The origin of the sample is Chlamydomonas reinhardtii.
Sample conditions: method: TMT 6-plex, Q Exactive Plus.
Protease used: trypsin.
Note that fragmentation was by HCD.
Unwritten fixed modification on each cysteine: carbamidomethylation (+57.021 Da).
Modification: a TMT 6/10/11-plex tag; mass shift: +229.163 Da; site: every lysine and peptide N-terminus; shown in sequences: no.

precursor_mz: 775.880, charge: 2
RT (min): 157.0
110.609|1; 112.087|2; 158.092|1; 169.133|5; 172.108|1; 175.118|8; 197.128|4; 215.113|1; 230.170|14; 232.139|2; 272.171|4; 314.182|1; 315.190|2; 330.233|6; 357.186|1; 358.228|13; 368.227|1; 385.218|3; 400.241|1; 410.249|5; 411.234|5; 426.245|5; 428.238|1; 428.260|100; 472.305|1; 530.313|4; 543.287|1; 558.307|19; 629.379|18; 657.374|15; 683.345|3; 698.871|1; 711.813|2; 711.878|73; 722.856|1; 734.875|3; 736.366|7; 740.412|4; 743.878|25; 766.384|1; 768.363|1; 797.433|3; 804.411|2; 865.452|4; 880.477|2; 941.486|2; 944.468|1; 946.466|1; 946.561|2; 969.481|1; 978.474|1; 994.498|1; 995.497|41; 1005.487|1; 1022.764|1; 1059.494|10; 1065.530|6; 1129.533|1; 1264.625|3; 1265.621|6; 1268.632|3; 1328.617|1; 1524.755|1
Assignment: QAEVM[+15.9949]GM[+15.9949]DPVGR - firm
Elemental formula: C60[13C]4H108N17[15N]O22S2; Bonds covered: 8 of 11; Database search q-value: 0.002; Species: Chlamydomonas reinhardtii; Order not fixed by the main ion series: A2-E3, G6-M7, P9-V10
Peaks accounted for: {"175.118": "y1", "232.139": "y2", "428.260": "y4", "543.287": "y5", "358.228": "b1", "558.307": "b3", "657.374": "b4", "804.411": "b5", "158.092": "y1-NH3", "215.113": "y2-NH3", "314.182": "y3-NH3", "410.249": "y4-H2O", "411.234": "y4-NH3", "683.345": "y7-CH4SO", "1129.533": "y11-CH4SO", "740.412": "b5-CH4SO", "797.433": "b6-CH4SO", "944.468": "b7-CH4SO", "1059.494": "b8-CH4SO", "330.233": "a1", "530.313": "a3", "629.379": "a4", "743.878": "p-CH4SO++", "112.087": "immonium R-NH3", "230.170": "tag ion"}